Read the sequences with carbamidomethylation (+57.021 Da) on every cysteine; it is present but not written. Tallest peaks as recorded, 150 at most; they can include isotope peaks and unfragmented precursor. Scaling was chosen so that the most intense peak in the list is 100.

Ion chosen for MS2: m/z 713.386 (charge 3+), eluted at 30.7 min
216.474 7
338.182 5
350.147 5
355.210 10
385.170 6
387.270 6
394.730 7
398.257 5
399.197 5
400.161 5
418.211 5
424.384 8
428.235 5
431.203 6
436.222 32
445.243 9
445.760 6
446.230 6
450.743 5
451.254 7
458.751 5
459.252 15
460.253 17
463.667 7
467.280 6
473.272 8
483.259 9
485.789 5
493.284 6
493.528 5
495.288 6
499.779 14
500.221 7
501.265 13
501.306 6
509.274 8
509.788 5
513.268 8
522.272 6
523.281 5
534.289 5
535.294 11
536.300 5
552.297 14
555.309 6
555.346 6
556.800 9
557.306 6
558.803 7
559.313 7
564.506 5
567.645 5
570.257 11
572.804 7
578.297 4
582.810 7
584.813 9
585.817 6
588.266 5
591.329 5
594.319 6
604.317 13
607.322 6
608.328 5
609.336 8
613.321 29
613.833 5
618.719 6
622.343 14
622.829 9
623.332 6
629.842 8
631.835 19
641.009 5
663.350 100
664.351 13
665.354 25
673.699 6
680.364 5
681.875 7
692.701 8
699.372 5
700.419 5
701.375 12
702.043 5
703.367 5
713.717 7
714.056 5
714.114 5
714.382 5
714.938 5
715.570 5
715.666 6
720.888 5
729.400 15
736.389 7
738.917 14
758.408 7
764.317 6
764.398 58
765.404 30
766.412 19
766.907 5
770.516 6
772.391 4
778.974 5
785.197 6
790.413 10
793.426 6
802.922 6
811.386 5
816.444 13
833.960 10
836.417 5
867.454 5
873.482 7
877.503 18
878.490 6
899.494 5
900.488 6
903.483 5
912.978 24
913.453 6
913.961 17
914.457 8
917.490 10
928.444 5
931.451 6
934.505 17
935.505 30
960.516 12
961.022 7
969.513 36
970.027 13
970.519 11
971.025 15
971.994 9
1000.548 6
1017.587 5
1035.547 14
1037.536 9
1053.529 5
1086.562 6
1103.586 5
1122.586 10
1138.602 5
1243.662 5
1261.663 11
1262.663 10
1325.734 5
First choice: TVLTGTKDTVSTGLTGAVSMAK
Confidence in the match: 95%
Not ruled out: TVLTGTKDTVSTGLTGAMSVAK, 5%
Different peptides fit this precursor.
Chemical formula: C90H160N24O33S
Monoisotopic mass: 2137.1300 Da
Bond coverage: 12 of 21
Precursor neutral mass: 2137.136 Da
Order not fixed by the main ion series: T1-V2, T4-D8, G16-A17, S19-K22
Fragment ions, assuming the first: 436.222 y4; 535.294 y5; 663.350 y7; 764.398 y8; 934.505 y10; 1035.547 y11; 1122.586 y12; 912.978 y19++; 969.513 y20++; 816.444 b8; 917.490 b9; 459.252 b9++; 1103.586 b11; 552.297 b11++; 1261.663 b13; 418.211 y4-H2O; 458.751 y10-H2O++; 509.274 y11-H2O++; 960.516 y20-H2O++; 555.309 b6-H2O; 899.494 b9-H2O; 450.743 b9-NH3++; 499.779 b10-H2O++; 1086.562 b11-NH3; 594.319 b12-NH3++; 1243.662 b13-H2O; 622.829 b13-NH3++; 729.400 b15-H2O++; 758.408 b16-NH3++; 793.426 b17-H2O++; 536.300 y5 isotope; 623.332 b13-NH3++ isotope; 664.351 y7 isotope; 765.404 y8 isotope; 766.412 y8 2nd isotope; 961.022 y20-H2O++ isotope; 1262.663 b13 isotope

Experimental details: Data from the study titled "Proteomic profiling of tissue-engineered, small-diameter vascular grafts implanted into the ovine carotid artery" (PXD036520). Species: Ovis aries. The protein sample was treated with trypsin for digestion. Data acquired on timsTOF Pro.